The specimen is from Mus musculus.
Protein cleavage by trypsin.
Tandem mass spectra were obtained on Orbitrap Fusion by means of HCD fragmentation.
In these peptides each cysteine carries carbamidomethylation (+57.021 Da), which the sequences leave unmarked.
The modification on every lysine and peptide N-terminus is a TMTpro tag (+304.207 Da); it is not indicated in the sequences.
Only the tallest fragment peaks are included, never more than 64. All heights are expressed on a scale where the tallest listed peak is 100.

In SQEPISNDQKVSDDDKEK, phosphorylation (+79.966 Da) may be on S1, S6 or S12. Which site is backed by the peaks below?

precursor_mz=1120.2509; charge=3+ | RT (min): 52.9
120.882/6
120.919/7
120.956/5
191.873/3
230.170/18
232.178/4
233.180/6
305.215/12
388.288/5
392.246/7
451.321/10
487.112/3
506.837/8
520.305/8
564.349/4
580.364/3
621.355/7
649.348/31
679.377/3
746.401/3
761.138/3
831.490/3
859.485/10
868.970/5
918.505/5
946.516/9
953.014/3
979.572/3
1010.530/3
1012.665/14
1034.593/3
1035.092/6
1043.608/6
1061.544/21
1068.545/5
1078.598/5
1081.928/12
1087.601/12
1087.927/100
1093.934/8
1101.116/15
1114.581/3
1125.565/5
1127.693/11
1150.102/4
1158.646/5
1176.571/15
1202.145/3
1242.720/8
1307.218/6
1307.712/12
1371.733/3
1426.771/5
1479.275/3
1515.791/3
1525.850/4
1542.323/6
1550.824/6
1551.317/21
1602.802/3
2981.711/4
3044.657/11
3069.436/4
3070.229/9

Position of the modification: S12. Written out: SQEPISNDQKVS[Phospho]DDDKEK. The site that agrees with b6 at 946.516 and y11^2 at 1150.102 is S12 and not S6. S12 accounts for b2 at 520.305, b3 at 649.348 and b6 at 946.516, which S1 cannot do.

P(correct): 0.99
Fragment matches:
649.35 → b3
1101.12 → y11-H3PO4^2
1012.67 → y3
305.22 → tag ion
1087.60 → precursor-H3PO4^3
1127.69 → y4
451.32 → y1
859.49 → b5
946.52 → b6
1242.72 → y5
520.31 → b2
506.84 → y3^2
392.25 → b1
621.36 → a3
1043.61 → y10-H3PO4^2
1426.77 → y7-H3PO4
1525.85 → y8-H3PO4
564.35 → y4^2
1150.10 → y11^2
979.57 → y9-H3PO4^2
580.36 → y2
1114.58 → precursor-NH3^3
746.40 → b4
679.38 → y6^2
831.49 → a5